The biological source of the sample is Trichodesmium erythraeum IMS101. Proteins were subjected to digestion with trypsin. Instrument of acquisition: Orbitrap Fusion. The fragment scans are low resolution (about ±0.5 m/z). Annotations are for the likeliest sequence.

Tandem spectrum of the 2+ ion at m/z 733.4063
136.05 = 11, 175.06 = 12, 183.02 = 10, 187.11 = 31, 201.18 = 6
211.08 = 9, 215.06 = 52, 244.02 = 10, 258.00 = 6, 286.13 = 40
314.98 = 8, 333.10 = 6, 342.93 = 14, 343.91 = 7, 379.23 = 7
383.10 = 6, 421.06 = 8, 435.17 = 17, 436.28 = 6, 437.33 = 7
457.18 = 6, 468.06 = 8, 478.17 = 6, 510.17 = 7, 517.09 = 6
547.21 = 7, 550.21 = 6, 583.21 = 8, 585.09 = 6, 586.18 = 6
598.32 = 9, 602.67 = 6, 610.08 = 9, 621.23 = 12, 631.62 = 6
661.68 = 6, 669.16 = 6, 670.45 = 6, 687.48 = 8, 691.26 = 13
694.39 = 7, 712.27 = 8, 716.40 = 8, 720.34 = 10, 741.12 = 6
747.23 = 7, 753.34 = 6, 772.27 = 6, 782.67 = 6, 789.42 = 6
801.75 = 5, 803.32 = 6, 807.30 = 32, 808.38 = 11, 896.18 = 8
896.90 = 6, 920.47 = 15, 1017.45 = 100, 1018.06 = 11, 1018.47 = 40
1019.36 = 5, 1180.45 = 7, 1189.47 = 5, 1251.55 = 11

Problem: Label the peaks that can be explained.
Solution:
y1 +R	175.06
y3 +FL	435.17
y4 +D	550.21
y5 +A	621.23
y6 +V	720.34
y7 +S	807.30
y8 +I	920.47
y9 +P	1017.45
y11 +AY	1251.55
b2 +TL	215.06
b3 +A	286.13
y7-H2O	789.42
a2	187.11
imm. Y	136.05
y3 13C	436.28
y7 13C	808.38

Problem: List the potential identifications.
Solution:
- TLAYPISVADFLR (0.99)

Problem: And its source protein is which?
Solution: Formamidopyrimidine-DNA glycosylase (mutM, Q117D2), residues 33 to 45.

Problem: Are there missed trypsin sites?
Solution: Count: 0.